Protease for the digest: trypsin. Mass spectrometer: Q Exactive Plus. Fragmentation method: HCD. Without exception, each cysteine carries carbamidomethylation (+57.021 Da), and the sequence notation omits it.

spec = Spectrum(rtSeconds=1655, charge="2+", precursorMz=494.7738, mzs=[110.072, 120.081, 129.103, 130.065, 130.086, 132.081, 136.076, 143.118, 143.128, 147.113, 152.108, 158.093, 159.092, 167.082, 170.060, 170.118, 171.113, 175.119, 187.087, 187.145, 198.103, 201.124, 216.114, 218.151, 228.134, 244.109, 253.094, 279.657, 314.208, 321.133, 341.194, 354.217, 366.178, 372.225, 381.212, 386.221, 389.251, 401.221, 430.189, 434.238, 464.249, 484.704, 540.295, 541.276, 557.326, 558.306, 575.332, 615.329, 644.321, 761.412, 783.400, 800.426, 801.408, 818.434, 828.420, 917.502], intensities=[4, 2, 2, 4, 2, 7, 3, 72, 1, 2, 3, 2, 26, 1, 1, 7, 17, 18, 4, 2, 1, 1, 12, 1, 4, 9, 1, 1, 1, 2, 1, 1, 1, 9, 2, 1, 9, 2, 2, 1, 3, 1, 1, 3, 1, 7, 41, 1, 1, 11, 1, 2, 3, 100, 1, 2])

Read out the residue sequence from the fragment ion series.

The neutral mass calculated from the precursor m/z 494.7738 and charge 2+ is 987.533 Da.

y ladder as read from the C-terminus, with water plus a proton (19.018) as the base:
y1 175.119: +156.101 = R
y? 389.251: +214.132 = maybe L/I + T; order not shown
y? 575.332: +186.081 = W
y? 761.412: +186.080 = W
y? 818.434: +57.022 = G
y? 917.502: +99.068 = V
From: last y ion; to: whole peptide (MH+); difference: 71.04 = A

b ladder, starting at 1.007 for a proton, read from the N-terminus:
b2 171.113: +170.106 = maybe A + V, or G + L/I; order not shown
b3 228.134: +57.021 = G

Partial sequence: AVGWW<gap 214.132>R.

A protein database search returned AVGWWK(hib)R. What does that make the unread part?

Gap 214.132 -> K(hib) (214.132)
Total: 987.529 Da calculated, 987.533 Da from the precursor.

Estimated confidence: strong, 90%
Matched peaks: 143.12: a2 | 158.09: y1-17 | 159.09: imm(W) | 171.11: b2 | 175.12: y1 | 216.11: int GW-28 | 228.13: b3 | 244.11: int GW | 372.23: y2-17 | 381.21: y4^2 | 389.25: y2 | 401.22: int WK(hib) | 430.19: int GWW | 557.33: y3-18 | 558.31: y3-17 | 575.33: y3 | 644.32: int GWWK(hib) | 761.41: y4 | 801.41: y5-17 | 818.43: y5 | 917.50: y6